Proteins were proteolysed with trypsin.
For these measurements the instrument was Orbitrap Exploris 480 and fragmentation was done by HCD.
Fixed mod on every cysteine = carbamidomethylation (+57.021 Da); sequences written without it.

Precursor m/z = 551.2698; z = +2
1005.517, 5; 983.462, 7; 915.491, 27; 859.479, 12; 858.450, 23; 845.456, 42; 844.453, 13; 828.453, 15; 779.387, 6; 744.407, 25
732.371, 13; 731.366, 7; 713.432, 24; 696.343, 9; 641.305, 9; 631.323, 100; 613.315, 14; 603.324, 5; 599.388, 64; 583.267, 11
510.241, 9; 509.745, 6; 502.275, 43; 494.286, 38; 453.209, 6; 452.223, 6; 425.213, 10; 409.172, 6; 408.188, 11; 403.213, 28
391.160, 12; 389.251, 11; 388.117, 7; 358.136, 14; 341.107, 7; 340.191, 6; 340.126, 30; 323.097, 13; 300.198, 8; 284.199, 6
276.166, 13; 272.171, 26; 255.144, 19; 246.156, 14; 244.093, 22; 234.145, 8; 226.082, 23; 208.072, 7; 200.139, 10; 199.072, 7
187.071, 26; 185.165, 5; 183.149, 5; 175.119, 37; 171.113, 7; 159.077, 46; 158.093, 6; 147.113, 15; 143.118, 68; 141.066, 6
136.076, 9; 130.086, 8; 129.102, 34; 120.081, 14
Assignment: ENNIEVMPR, confident
Precursor mass error: -3.1 ppm | Share of listed intensity explained: 37% | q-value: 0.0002 | Order not shown by the fragments: E1-N2
Annotation:
1005.517, 5 <unassigned>; 983.462, 7 <unassigned>; 915.491, 27 <unassigned>; 859.479, 12 <unassigned>; 858.450, 23 <y7>; 845.456, 42 <unassigned>; 844.453, 13 <unassigned>; 828.453, 15 <unassigned>; 779.387, 6 <unassigned>; 744.407, 25 <y6>
732.371, 13 <unassigned>; 731.366, 7 <unassigned>; 713.432, 24 <unassigned>; 696.343, 9 <unassigned>; 641.305, 9 <unassigned>; 631.323, 100 <y5>; 613.315, 14 <y5-H2O>; 603.324, 5 <unassigned>; 599.388, 64 <unassigned>; 583.267, 11 <unassigned>
510.241, 9 <unassigned>; 509.745, 6 <unassigned>; 502.275, 43 <y4>; 494.286, 38 <unassigned>; 453.209, 6 <b4-H2O>; 452.223, 6 <unassigned>; 425.213, 10 <unassigned>; 409.172, 6 <unassigned>; 408.188, 11 <unassigned>; 403.213, 28 <y3>
391.160, 12 <unassigned>; 389.251, 11 <unassigned>; 388.117, 7 <unassigned>; 358.136, 14 <b3>; 341.107, 7 <b3-NH3>; 340.191, 6 <unassigned>; 340.126, 30 <b3-H2O>; 323.097, 13 <unassigned>; 300.198, 8 <unassigned>; 284.199, 6 <unassigned>
276.166, 13 <unassigned>; 272.171, 26 <y2>; 255.144, 19 <y2-NH3>; 246.156, 14 <unassigned>; 244.093, 22 <b2>; 234.145, 8 <unassigned>; 226.082, 23 <b2-H2O>; 208.072, 7 <unassigned>; 200.139, 10 <unassigned>; 199.072, 7 <unassigned>
187.071, 26 <unassigned>; 185.165, 5 <unassigned>; 183.149, 5 <unassigned>; 175.119, 37 <y1>; 171.113, 7 <unassigned>; 159.077, 46 <unassigned>; 158.093, 6 <y1-NH3>; 147.113, 15 <unassigned>; 143.118, 68 <unassigned>; 141.066, 6 <unassigned>
136.076, 9 <unassigned>; 130.086, 8 <unassigned>; 129.102, 34 <unassigned>; 120.081, 14 <unassigned>